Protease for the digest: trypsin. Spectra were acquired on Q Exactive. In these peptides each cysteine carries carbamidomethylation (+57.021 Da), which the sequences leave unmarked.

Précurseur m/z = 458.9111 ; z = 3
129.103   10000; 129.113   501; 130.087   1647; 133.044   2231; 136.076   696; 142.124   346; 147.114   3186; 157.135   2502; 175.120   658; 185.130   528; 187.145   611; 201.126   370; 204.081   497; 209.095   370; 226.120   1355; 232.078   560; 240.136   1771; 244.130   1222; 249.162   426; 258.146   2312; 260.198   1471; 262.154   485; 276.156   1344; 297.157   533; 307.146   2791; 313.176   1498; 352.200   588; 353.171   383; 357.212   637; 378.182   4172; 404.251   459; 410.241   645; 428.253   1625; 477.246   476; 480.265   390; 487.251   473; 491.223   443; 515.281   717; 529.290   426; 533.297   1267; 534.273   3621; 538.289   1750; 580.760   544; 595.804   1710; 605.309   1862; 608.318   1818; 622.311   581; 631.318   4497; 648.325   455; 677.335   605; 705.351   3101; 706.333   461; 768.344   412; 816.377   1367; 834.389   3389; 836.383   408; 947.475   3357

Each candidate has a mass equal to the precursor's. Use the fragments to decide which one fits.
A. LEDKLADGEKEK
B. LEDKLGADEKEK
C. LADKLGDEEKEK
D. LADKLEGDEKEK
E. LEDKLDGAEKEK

Selected: D, LADKLEGDEKEK. Tally of matched b and y ions: 7 for A, 6 for B, 11 for C, 13 for D and 5 for E.

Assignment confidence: very high
Fragment annotation: y1 (147.114), y2 (276.156), y3 (404.251), y4 (533.297), y5 (648.325), y6 (705.351), y7 (834.389), y8 (947.475), y9^2+ (538.289), y10^2+ (595.804), y11^2+ (631.318), b2 (185.130), b4 (428.253), y1-H2O (129.103), y1-NH3 (130.087), y2-H2O (258.146), y4-H2O (515.281), y7-H2O (816.377), y11-H2O^2+ (622.311), b4-H2O (410.241), a2 (157.135), internal DK (244.130)